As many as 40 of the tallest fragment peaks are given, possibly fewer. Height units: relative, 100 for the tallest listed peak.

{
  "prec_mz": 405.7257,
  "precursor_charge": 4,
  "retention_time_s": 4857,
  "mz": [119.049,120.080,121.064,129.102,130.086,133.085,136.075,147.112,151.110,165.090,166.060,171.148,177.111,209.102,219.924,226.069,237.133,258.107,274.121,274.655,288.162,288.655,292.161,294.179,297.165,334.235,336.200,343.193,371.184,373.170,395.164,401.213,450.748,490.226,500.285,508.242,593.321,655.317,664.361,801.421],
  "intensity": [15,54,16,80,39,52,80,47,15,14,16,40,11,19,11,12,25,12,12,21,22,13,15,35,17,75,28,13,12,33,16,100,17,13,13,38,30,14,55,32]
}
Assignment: YKDTIVVHAGELFK
Reliability: 99%
Share of listed intensity explained: 69% | Bonds covered: 9 of 13
Fragment matches:
- 120.08: Imm-F
- 129.10: y1-H2O
- 130.09: y1-NH3
- 136.08: Imm-Y
- 147.11: y1
- 209.10: internal HA
- 237.13: internal VH
- 258.11: internal AGE
- 288.16: y5-H2O 2+
- 288.66: y5-NH3 2+
- 292.16: b2
- 294.18: y2
- 297.17: y5 2+
- 336.20: internal VVH
- 343.19: b9 3+
- 395.16: internal HAGE
- 401.21: y7 2+
- 450.75: y8 2+
- 490.23: b4-H2O
- 500.29: y9 2+
- 508.24: b4
- 593.32: y5
- 664.36: y6
- 801.42: y7

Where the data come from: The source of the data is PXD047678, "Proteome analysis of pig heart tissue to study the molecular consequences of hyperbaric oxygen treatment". Sample from Sus scrofa domesticus. The digesting enzyme was trypsin. Mass spectrometer Q Exactive, fragmentation HCD.